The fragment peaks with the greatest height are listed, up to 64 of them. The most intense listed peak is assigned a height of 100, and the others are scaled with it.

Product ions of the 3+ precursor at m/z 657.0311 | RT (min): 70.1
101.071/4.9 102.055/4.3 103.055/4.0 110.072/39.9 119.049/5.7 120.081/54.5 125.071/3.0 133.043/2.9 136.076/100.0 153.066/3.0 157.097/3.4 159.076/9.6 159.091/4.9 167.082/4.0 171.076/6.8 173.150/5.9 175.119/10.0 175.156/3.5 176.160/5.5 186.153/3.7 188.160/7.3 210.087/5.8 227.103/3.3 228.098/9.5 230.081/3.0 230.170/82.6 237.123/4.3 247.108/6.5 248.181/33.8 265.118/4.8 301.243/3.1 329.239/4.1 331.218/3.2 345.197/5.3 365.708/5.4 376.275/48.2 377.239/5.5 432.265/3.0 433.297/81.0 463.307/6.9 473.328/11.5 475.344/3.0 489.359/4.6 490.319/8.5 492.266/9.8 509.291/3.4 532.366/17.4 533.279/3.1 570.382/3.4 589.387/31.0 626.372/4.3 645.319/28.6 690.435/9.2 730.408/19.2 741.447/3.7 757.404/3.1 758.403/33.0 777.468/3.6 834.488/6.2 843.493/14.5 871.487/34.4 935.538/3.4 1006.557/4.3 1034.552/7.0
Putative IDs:
* [TMT6plex]-FDH[Oxidation]ILYTGSTGVGK[TMT6plex], very likely, 90%
Formula: C84[13C]8H143N19[15N]2O26
Calculated monoisotopic mass: 1968.0722 Da
Share of listed intensity explained: 76%
Backbone bonds with an ion: 13 of 13
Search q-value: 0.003
Source protein: Aldehyde dehydrogenase, dimeric NADP-preferring (ALDH3A1, P30838)
Species: Homo sapiens
Precursor neutral mass: 1968.071 Da
Stretches of unproven order: none
Peak assignments: y1 376.275; y2 433.297; y3 532.366; y4 589.387; y5 690.435; y6 777.468; y7 834.488; y8 935.538; b1 377.239; b2 492.266; b3 645.319; b4 758.403; b5 871.487; b6 1034.552; y12-H2O^2 730.408; a5 843.493; a6 1006.557; int(GV) 157.097; int(TG) 159.076; int(YT-CO) 237.123; int(YT-H2O) 247.108; int(YT) 265.118; H immonium 110.072; F immonium 120.081; Y immonium 136.076; intact tag 230.170

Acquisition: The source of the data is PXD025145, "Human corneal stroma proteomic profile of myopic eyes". The sample was sourced from Homo sapiens. Cleavage enzyme: trypsin. Recorded with HCD fragmentation (instrument: Q Exactive).